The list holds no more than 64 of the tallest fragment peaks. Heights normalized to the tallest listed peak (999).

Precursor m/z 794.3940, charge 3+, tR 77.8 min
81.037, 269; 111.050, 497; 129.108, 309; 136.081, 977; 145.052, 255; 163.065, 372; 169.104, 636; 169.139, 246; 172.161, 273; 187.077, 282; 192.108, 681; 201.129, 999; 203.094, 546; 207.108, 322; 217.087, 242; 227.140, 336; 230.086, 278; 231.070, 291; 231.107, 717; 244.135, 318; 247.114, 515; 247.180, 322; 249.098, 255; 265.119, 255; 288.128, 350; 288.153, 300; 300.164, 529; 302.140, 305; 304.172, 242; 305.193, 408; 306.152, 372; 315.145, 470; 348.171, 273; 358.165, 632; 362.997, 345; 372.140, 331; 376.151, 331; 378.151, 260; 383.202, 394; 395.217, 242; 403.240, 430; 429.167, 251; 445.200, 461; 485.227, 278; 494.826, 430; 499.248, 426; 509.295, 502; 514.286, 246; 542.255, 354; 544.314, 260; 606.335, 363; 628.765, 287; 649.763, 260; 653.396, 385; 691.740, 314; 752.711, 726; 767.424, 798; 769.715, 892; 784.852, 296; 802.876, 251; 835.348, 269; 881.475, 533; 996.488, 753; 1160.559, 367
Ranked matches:
  YTEGLLTSEEVYDNGGHLVER, strong
Modifications: none
Formula: C103H157N27O38
Precursor mass error: +17.6 ppm
Share of listed intensity explained: 20%
Backbone bonds with an ion: 7 of 20
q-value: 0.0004
Neutral mass: 2380.160 Da
Fragment ions: 136.081 a1, 247.114 b2-H2O, 265.119 b2, 304.172 y2, 376.151 b3-H2O, 403.240 y3, 653.396 y5, 767.424 y7, 881.475 y8, 996.488 y9

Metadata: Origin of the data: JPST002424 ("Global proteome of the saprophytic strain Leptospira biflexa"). The peptides come from proteins digested with trypsin. For these measurements the instrument was Q Exactive.